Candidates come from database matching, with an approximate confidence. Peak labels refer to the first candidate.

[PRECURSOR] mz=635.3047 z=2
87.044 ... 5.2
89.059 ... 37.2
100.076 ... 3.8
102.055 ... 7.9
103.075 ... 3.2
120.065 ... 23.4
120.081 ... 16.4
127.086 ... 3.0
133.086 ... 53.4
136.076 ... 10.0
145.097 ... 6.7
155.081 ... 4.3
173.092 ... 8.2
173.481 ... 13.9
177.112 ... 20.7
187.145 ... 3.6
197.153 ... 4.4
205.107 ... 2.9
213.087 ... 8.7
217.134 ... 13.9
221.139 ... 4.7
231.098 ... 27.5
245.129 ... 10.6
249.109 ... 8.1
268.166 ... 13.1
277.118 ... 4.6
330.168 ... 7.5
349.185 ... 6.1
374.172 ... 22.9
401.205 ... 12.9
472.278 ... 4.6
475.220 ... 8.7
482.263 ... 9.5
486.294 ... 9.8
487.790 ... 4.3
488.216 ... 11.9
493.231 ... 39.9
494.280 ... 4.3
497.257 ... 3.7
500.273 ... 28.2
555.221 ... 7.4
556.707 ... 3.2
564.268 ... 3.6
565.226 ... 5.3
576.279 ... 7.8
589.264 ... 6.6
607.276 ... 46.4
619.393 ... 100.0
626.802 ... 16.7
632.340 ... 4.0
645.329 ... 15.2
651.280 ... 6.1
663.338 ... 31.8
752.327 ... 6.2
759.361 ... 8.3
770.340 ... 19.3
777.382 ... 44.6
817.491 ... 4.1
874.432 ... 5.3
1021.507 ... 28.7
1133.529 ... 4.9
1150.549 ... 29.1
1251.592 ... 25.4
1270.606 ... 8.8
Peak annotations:
- y1, 120.07
- y2, 249.11
- y4, 493.23
- y5, 607.28
- y6, 770.34
- b2, 173.09
- b4, 401.21
- b5, 500.27
- b6, 663.34
- b7, 777.38
- b8, 874.43
- b9, 1021.51
- b10, 1150.55
- y1-H2O, 102.06
- y2-H2O, 231.10
- y4-H2O, 475.22
- y5-H2O, 589.26
- y6-H2O, 752.33
- b2-H2O, 155.08
- b3-H2O, 268.17
- b5-H2O, 482.26
- b6-H2O, 645.33
- b7-H2O, 759.36
- b10-NH3, 1133.53
- a2, 145.10
- a5, 472.28
- parent-NH3^2+, 626.80
- internal PF-CO, 217.13
- internal PF, 245.13
- internal FE, 277.12
- internal TLD, 330.17
- internal PFE, 374.17
- internal NPFE, 488.22
- immonium F, 120.08
- immonium Y, 136.08
Suggested sequence: ATLDVYNPFET (firm, 99%)
Mods: none | Elemental formula: C58H84N12O20 | Calculated mass: 1268.5925 Da | Mass error: +1.9 ppm | Backbone bonds with an ion: 8 of 10 | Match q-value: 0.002 | Protein's organism: Homo sapiens | Neutral mass: 1268.595 Da

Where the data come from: The material is from Homo sapiens. Sample preparation did not include digestion with a protease. MS used: Orbitrap Fusion.